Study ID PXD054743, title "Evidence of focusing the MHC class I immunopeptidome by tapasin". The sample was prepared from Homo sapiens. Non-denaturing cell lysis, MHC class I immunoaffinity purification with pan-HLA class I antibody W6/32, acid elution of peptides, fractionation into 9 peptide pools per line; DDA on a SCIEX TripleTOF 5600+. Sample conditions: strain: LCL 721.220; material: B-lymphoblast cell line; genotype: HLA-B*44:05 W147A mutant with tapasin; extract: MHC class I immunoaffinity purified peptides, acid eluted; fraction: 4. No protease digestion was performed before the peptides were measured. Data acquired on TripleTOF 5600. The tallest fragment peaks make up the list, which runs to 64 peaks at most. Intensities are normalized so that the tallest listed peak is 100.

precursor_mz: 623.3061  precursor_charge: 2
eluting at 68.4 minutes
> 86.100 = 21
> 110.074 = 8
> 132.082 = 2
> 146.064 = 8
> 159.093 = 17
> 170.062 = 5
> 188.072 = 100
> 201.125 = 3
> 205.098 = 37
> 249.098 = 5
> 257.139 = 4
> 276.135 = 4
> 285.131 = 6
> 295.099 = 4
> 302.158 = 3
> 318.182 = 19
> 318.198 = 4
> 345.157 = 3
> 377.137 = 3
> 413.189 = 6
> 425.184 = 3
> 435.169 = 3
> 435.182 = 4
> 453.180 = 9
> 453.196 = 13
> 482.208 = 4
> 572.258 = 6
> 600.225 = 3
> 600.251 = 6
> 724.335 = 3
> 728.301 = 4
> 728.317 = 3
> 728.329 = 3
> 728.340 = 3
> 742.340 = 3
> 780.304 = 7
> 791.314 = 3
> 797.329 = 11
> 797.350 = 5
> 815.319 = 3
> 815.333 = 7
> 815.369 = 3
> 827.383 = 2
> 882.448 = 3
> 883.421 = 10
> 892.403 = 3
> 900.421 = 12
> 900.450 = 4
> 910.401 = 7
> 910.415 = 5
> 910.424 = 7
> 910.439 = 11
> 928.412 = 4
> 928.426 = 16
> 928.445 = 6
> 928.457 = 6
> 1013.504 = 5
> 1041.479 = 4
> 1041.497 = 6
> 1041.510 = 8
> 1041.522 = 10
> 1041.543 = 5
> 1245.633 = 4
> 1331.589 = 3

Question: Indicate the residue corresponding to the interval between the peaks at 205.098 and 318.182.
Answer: Gap 113.084: leucine or isoleucine (L/I), residue mass 113.084.

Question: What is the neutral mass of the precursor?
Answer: The calculation (m/z − 1.00728) × 2 returns 1244.598 Da.

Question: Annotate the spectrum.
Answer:
- imm. H, 110.074
- imm. W, 159.093
- y(1), 205.098
- y(2), 318.182
- internal HFQ, 413.189
- a(3), 425.184
- b(3)-H2O, 435.182
- b(3), 453.196
- a(4), 572.258
- b(4), 600.251
- b(5), 728.317
- b(6)-H2O, 797.329
- b(6), 815.333
- b(7)-H2O, 910.424
- b(7), 928.426
- b(8), 1041.510

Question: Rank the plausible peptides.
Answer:
#1 WEHFQSLLW (confidence 99%)

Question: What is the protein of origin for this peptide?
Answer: BLOC-3 complex member HPS1 (HPS1, Q92902), residues 146 to 154.

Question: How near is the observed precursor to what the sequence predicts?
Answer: Theory gives m/z 623.3062; the error is then -0.2 ppm.

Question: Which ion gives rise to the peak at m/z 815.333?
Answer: The identity of the m/z 815.333 peak is b(6): the first 6 residues (WEHFQS), charge 1+.

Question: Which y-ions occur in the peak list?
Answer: y1 and y2.